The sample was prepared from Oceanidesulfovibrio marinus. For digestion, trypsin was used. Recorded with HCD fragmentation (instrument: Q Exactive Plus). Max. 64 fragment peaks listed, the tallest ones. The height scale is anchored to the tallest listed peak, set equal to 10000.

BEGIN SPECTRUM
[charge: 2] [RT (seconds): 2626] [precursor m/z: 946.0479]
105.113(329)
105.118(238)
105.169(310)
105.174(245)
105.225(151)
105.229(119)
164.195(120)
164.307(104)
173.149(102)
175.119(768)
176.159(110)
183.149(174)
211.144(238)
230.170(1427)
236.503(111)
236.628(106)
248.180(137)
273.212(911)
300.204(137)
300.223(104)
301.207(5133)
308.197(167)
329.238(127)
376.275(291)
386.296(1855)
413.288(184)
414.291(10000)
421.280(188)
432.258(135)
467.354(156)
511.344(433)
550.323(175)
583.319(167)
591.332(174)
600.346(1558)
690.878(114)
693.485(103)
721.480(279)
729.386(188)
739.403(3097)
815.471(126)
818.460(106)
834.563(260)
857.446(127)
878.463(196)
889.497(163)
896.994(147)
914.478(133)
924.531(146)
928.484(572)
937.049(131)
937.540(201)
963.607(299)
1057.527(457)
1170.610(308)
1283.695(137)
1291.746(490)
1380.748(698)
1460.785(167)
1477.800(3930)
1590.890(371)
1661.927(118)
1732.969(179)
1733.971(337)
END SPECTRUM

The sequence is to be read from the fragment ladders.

With a charge of 2+, the precursor at m/z 946.0479 amounts to 1890.081 Da as a neutral molecule.

Reading from the C-terminal end, the y series starts at water plus a proton (19.018):
y1 175.119: +156.101 = R
y(n) 432.258: +257.139 = perhaps R + T (order unknown)
y(n) 600.346: +168.088 = perhaps A + P (order unknown)
y(n) 729.386: +129.040 = E
y(n) 857.446: +128.060 = Q
y(n) 928.484: +71.038 = A
y(n) 1057.527: +129.043 = E
y(n) 1170.610: +113.083 = L/I
y(n) 1283.695: +113.085 = L/I
y(n) 1380.748: +97.053 = P
y(n) 1477.800: +97.052 = P
y(n) 1590.890: +113.090 = L/I
From the final y ion to the whole peptide (MH+): 300.20 = A with the terminal +229.16

We read the b series from the N-terminus, starting from a proton (1.007):
b1 301.207: +300.200 = A with the terminal +229.16
b2 414.291: +113.084 = L/I
b3 511.344: +97.053 = P
b5 721.480: +210.136 = perhaps L/I + P (order unknown)
b6 834.563: +113.083 = L/I
b7 963.607: +129.044 = E
b(n) 1291.746: +328.139 = a gap (residues unknown)

Combined: (+229.16)-ALPPLLEAQE<168.088><257.139>R. These steps give only the mass of each gap. L = Leu or Ile.

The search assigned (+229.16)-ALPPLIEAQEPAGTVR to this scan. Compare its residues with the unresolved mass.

- PA: calculated 168.090, observed 168.088
- GTV: calculated 257.138, observed 257.139
Whole peptide: calculated 1890.078 Da, measured 1890.081.

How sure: 0.99
Fragment ions: 175.119 = y1, 432.258 = y4, 600.346 = y6, 729.386 = y7, 857.446 = y8, 928.484 = y9, 1057.527 = y10, 1170.610 = y11, 1283.695 = y12, 1380.748 = y13, 690.878 = y13²⁺, 1477.800 = y14, 739.403 = y14²⁺, 1590.890 = y15, 301.207 = b1, 414.291 = b2, 511.344 = b3, 721.480 = b5, 834.563 = b6, 963.607 = b7, 1291.746 = b10, 583.319 = y6-NH3, 1460.785 = y14-NH3, 273.212 = a1, 386.296 = a2, 693.485 = a5, 937.049 = prec-H2O²⁺, 937.540 = prec-NH3²⁺, 183.149 = int(LP-CO), 211.144 = int(LP), 308.197 = int(LPP), 421.280 = int(LPPL), 550.323 = int(PPLIE), 230.170 = tag ion